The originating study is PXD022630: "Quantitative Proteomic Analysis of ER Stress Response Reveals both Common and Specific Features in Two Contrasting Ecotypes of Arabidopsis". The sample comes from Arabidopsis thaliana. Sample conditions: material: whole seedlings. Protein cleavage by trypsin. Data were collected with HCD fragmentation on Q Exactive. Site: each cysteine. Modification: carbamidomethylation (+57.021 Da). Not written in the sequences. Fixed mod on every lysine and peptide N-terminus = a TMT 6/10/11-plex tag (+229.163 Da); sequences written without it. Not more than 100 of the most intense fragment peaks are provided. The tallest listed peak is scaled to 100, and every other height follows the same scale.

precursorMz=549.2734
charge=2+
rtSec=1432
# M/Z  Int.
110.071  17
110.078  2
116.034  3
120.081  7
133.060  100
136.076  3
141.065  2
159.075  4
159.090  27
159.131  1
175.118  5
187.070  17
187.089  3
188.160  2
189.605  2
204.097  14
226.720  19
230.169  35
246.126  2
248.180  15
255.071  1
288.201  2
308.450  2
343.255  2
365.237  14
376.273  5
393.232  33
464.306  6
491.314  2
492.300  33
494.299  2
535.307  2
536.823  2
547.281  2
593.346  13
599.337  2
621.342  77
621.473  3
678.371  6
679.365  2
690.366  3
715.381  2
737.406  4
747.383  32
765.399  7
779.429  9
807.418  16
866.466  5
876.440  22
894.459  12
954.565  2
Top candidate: YVEWSAN - high, 99%
Modifications: only the fixed ones; Chemical formula: C48[13C]4H73N10[15N]O15; Monoisotopic mass: 1096.5392 Da; Precursor error: -6.3 ppm; Bonds covered: 6 of 6; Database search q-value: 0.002; Neutral mass: 1096.532 Da; Specificity: one end was not made by the enzyme
Peaks accounted for:
ion	m/z
y1-NH3	116.034
y1	133.060
immonium Y	136.076
internal SA-H2O	141.065
internal SA	159.075
immonium W	159.090
y2-NH3	187.070
y2	204.097
whole tag	230.169
a1	365.237
b1	393.232
a2	464.306
b2	492.300
a3	593.346
b3	621.342
a4	779.429
b4	807.418
a5	866.466
b5-H2O	876.440
b5	894.459